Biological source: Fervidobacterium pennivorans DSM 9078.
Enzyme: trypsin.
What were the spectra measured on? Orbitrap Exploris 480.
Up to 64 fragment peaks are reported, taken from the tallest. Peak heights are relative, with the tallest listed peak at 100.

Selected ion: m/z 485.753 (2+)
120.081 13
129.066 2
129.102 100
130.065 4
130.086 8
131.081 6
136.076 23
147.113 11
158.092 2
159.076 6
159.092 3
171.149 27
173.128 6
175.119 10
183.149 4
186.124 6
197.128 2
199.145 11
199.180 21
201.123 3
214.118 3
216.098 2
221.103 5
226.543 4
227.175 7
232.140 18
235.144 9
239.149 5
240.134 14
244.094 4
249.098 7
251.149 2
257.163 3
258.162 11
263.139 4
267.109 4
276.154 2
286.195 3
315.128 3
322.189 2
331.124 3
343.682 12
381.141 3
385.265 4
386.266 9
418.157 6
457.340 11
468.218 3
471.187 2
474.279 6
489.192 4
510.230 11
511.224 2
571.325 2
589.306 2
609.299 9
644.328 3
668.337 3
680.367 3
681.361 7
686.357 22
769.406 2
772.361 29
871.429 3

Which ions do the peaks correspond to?
772.361 y6
171.149 a2
136.076 imm. Y
232.140 y2
510.230 y4
199.145 b2
175.119 y1
609.299 y5
871.429 y7
158.092 y1-NH3

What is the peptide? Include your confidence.
VVYVYDGR
Match confidence: high

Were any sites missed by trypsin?
Zero missed sites.

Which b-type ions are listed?
b2.

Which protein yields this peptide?
Branched-chain amino acid aminotransferase/4-amino-4-deoxychorismate lyase (Ferpe_1077, H9UCD9), residues 69 to 76.

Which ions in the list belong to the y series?
y1, y2, y4, y5, y6 and y7.